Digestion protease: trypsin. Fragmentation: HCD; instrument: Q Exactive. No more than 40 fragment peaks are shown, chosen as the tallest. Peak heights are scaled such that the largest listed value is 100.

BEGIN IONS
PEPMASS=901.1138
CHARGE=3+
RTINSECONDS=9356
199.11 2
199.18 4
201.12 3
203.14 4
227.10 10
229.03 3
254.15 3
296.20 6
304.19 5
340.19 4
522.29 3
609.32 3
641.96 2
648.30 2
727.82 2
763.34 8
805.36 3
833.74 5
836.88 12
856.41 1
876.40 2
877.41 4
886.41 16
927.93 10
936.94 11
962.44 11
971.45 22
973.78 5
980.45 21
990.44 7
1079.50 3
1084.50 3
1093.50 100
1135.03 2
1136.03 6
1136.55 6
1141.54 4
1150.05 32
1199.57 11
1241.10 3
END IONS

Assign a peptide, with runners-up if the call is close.
NFTGRNDANPETHAFVTSPEIVTAL
ID confidence: confident
Alternative assignments: none

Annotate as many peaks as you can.
203.14 -> y2, 304.19 -> y3, 805.36 -> b7, 876.40 -> b8, 990.44 -> b9, 727.82 -> b13++, 763.34 -> b14++, 836.88 -> b15++, 886.41 -> b16++, 936.94 -> b17++, 980.45 -> b18++, 1093.50 -> b20++, 1150.05 -> b21++, 1199.57 -> b22++, 877.41 -> b16-H2O++, 927.93 -> b17-H2O++, 971.45 -> b18-H2O++, 1084.50 -> b20-H2O++, 1141.54 -> b21-NH3++, 1241.10 -> b23-H2O++, 962.44 -> a9, 199.11 -> int PE-CO, 201.12 -> int VT, 227.10 -> int PE, 340.19 -> int PEI

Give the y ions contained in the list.
y2 and y3.